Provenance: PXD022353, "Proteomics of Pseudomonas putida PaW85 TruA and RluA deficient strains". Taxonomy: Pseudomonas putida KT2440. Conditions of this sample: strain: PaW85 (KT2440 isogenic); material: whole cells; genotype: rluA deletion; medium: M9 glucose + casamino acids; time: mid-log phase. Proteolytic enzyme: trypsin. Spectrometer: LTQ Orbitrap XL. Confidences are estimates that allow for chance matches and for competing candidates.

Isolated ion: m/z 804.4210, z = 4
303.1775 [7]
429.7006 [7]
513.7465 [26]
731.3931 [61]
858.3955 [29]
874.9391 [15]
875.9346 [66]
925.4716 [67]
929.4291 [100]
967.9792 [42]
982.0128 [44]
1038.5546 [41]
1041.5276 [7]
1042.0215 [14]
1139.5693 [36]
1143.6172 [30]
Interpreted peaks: 731.39 [y7] | 875.93 [y15^2] | 925.47 [y16^2 +V] | 982.01 [y17^2 +L] | 1038.55 [y18^2 +L] | 1143.62 [y20^2 +PI] | 858.40 [b8] | 429.70 [b8^2] | 929.43 [b9 +A] | 513.75 [b10^2 +P] | 1139.57 [b11 +I]
Possible identities:
  KGETVNNDAPILLVYEEAHKYVPTSDLAK 90%
Modifications: none; Elemental formula: C144H228N36O47; Precursor error: -0.3 ppm; Share of listed intensity explained: 86%; Cleavages seen: 8 of 28; Protein: Helicase HerA central domain-containing protein (PP_4448, Q88EL4); Residues: 428-456; Organism: Pseudomonas putida; Observed mass: 3213.655 Da